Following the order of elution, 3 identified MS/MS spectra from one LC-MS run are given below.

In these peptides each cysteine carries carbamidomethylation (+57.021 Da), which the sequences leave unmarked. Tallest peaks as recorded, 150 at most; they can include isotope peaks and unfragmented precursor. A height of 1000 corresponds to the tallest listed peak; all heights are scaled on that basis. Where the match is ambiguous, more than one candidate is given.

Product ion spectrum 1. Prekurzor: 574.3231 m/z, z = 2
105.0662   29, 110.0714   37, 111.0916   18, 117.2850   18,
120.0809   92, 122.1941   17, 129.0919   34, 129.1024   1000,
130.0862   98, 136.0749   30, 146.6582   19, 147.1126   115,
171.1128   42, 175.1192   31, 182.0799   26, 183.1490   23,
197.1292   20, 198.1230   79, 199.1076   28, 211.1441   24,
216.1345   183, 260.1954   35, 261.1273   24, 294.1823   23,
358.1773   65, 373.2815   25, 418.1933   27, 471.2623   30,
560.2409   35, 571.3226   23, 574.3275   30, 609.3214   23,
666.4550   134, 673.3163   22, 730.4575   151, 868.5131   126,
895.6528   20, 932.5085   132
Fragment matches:
y(1) 147.1126
y(2) 260.1954
y(3) 373.2815
y(6) 730.4575
y(8) 932.5085
b(2) 216.1345
b(4) 418.1933
y(1)-18 129.1024
y(1)-17 130.0862
y(6)-64 666.4550
y(8)-64 868.5131
b(2)-18 198.1230
b(2)-17 199.1076
precursor^2 574.3275
int PIM[Oxidation] 358.1773
int PIM[Oxidation]L 471.2623
Leading candidate: SKSDPIM[Oxidation]LLK
Probability: 99%
Calculated monoisotopic mass: 1146.6318 Da | Precursor mass error: -0.2 ppm | Bonds covered: 5 of 9 | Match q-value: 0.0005 | Source protein: Pyruvate dehydrogenase E1 component subunit alpha, somatic form, mitochondrial (PDHA1, P08559)

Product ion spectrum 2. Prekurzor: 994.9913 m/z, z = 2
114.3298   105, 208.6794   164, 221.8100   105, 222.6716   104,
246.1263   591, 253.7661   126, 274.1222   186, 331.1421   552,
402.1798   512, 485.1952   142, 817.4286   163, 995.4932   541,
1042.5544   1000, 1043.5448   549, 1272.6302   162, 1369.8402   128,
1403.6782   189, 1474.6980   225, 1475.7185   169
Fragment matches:
y(8) 817.4286
y(11) 1042.5544
y(13) 1272.6302
y(14) 1403.6782
y(15) 1474.6980
b(2) 274.1222
b(3) 331.1421
b(4) 402.1798
a(2) 246.1263
int PGAGSD 485.1952
Leading candidate: CIGAIAMTEPGAGSDLQGIK
Probability: 90%
Calculated monoisotopic mass: 1987.9707 Da | Precursor mass error: -1.3 ppm | Bonds covered: 8 of 19 | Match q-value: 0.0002 | Source protein: Long-chain specific acyl-CoA dehydrogenase, mitochondrial (ACADL, P28330)

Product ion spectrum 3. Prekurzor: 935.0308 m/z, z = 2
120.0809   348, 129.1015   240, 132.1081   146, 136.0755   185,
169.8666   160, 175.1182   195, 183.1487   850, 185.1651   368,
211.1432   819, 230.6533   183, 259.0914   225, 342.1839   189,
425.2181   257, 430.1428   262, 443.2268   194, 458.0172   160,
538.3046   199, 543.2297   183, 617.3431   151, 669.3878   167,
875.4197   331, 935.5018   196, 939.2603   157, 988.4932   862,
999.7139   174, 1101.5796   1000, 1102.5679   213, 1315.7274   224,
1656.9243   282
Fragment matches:
y(1) 175.1182
y(6) 617.3431
y(8) 875.4197
y(9) 988.4932
y(10) 1101.5796
y(12) 1315.7274
y(15) 1656.9243
a(2) 185.1651
int PIM 342.1839
Leading candidate: LVPIMTILLEELNASGR
Probability: 90%
Calculated monoisotopic mass: 1868.0441 Da | Precursor mass error: +1.6 ppm | Bonds covered: 7 of 16 | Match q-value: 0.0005 | Source protein: GATOR1 complex protein NPRL2 (NPRL2, Q8WTW4)

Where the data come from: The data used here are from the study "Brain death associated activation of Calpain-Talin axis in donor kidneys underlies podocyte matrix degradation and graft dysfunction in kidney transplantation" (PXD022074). Species: Homo sapiens. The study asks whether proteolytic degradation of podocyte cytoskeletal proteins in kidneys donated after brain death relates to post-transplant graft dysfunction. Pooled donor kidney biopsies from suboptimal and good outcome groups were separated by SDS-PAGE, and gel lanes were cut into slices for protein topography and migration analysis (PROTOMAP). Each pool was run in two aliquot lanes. Sample conditions: run type: fraction series; material: kidney cortex biopsy, pooled; fraction: gel slice 15. Digest: trypsin. For these measurements the instrument was Q Exactive HF.